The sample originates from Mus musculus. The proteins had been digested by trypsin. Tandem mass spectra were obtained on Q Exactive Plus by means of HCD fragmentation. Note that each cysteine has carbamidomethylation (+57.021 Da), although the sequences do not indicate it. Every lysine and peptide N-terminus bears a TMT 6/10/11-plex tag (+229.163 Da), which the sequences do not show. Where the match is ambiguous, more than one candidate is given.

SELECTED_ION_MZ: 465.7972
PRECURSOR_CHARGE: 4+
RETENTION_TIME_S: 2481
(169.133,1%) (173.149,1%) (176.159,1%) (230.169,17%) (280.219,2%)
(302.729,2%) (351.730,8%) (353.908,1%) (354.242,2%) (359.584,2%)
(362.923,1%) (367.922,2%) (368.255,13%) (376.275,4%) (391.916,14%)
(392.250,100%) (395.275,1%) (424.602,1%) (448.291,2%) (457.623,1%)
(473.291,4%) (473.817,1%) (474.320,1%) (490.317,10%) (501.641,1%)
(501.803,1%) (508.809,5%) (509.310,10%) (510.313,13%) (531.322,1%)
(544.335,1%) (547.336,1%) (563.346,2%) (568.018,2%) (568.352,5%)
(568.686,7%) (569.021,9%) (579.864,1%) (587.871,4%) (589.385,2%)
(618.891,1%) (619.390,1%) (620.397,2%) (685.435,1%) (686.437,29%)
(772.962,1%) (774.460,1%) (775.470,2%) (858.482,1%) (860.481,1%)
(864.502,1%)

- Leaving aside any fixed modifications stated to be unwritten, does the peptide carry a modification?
  None.

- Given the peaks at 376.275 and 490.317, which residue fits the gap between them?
  Spacing 114.042 -> asparagine (N), residue mass 114.043.

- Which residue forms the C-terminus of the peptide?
  It is lysine (K).

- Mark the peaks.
  376.28 -> y1; 490.32 -> y2; 589.39 -> y3; 686.44 -> y4; 579.86 -> y6(2+); 351.73 -> b2(2+); 353.91 -> b3(3+); 587.87 -> b4(2+); 392.25 -> b4(3+); 424.60 -> b5(3+); 457.62 -> b6(3+); 473.29 -> y2-NH3; 230.17 -> whole tag; 354.24 -> b3(3+) M+1

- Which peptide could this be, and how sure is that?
  * KDKDPVNK [firm]

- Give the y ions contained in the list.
  y1, y2, y3, y4 and y6.

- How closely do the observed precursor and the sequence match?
  The theoretical value, m/z 465.7986, yields a relative error of -2.9 ppm.